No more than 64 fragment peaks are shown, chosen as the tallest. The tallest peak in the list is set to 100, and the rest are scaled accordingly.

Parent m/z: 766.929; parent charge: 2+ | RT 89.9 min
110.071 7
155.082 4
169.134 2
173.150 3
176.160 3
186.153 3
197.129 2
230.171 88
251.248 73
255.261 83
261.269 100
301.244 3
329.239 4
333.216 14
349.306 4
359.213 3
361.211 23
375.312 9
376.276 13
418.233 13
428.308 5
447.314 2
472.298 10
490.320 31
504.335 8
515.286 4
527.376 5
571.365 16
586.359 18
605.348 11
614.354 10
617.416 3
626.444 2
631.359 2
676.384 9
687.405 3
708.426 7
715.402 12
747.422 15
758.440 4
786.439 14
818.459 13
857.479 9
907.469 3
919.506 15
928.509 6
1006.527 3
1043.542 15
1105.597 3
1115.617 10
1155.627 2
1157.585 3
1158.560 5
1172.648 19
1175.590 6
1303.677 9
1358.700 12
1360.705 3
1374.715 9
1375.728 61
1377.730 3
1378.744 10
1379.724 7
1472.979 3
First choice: (+229.16)-MGPVTAAADNK(+229.16) (confident)
Mods: a TMT 6/10/11-plex tag on the N-terminus and a TMT 6/10/11-plex tag on K11
Theoretical neutral mass: 1531.8434 Da
Explained intensity: 41%
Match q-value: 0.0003
Protein's organism: Mytilus galloprovincialis
Stretches of unproven order: none
Identified fragments:
ion	m/z
y1+	376.276
y2+	490.320
y3+	605.348
y4+	676.384
y5+	747.422
y6+	818.459
y7+	919.506
y10+	1172.648
b1+	361.211
b2+	418.233
b3+	515.286
b4+	614.354
b5+	715.402
b6+	786.439
b7+	857.479
b8+	928.509
b9+	1043.542
b10+	1157.585
y10-NH3+	1155.627
a1+	333.216
a4+	586.359
a5+	687.405
a6+	758.440
cleaved tag	230.171

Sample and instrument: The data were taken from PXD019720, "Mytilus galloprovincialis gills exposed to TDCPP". The sample derives from Mytilus galloprovincialis. Sample conditions: run type: fraction series; material: gills; mixed conditions: control, solvent control (acetone) and TDCPP 10 µg/L at 7 and 28 days; extract: high pH reversed-phase peptide fraction; fraction: fraction 5. Proteolysis: trypsin. Instrument | LTQ Orbitrap Elite.